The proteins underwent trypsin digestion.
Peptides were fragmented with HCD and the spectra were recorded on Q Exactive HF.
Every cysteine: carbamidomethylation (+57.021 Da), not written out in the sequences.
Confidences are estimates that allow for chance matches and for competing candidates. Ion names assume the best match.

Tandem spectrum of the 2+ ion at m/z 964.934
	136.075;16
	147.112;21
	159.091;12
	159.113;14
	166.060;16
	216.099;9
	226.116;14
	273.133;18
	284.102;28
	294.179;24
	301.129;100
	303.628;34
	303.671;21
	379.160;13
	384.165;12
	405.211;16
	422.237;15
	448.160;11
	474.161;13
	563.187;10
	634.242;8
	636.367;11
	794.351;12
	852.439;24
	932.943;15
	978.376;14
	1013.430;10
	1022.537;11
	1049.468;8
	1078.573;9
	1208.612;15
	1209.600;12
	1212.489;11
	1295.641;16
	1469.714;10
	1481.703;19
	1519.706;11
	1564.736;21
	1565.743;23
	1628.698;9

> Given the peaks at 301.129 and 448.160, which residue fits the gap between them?
Taking the difference yields 147.031, in agreement with methionine (M) with oxidation, residue mass 147.035.

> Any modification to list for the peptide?
Yes, this peptide carries oxidation on M3.

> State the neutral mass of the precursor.
The expression (m/z − 1.00728) × 2 evaluates to 1927.853 Da.

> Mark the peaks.
y1 at 147.112 | y2 at 294.179 | y3 at 422.237 | y5 at 636.367 | y7 at 852.439 | y9 at 1022.537 | y11 at 1208.612 | y12 at 1295.641 | y14 at 1481.703 | b2 at 301.129 | b3 at 448.160 | b4 at 563.187 | y3-17 at 405.211 | y15-64 at 1564.736 | b3-64 at 384.165 | b10-64 at 1013.430 | a2 at 273.133 | int ASG at 216.099 | imm Y at 136.075 | y15-64 M+1 at 1565.743

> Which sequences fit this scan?
1. YHM[+15.9949]DASGEAVSETLQFK (confidence 99%)

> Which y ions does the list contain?
y1, y2, y3, y5, y7, y9, y11, y12 and y14.

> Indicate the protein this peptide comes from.
SURP and G-patch domain-containing protein 2 (SUGP2, Q8IX01, Homo sapiens), residues 22 to 38.

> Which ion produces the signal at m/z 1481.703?
Assignment for m/z 1481.703: y14, i.e. the last 14 residues (DASGEAVSETLQFK), charge 1+.